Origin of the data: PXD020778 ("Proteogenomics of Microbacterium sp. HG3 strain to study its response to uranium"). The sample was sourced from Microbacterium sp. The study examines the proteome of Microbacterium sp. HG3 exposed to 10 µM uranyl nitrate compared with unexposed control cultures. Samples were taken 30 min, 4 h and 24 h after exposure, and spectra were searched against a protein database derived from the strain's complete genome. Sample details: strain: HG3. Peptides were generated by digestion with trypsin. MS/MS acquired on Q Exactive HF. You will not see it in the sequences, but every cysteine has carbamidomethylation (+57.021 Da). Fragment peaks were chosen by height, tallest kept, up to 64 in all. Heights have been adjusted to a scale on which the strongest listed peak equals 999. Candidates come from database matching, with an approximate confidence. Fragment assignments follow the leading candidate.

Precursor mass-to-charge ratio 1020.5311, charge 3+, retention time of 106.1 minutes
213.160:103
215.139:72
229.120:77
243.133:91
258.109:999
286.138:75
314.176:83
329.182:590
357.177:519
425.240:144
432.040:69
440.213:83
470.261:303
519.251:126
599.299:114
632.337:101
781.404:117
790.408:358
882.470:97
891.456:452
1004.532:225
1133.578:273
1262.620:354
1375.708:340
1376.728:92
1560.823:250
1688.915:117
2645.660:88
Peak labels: 519.251 y4, 632.337 y5 +I, 790.408 y7 +GT, 891.456 y8 +T, 1004.532 y9 +I, 1133.578 y10 +E, 1262.620 y11 +E, 1375.708 y12 +I, 1560.823 y14 +GK, 258.109 b3 +AAD, 357.177 b4 +V, 470.261 b5 +L, 599.299 b6 +E, 781.404 b8-H2O, 329.182 a4, 213.160 internal VL, 215.139 internal IT, 243.133 internal LE, 286.138 internal ADV
Proposed peptide: AADVLETVTGTVDVQGKIEEITGTINTER (90%)
Calculated mass: 3058.5670 Da
Precursor mass error: +1.5 ppm
Matched intensity: 87%
Bonds covered: 13 of 28
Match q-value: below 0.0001
Order not fixed by the main ion series: A1-D3, T7-Q15, G16-K17, G23-T24, N26-R29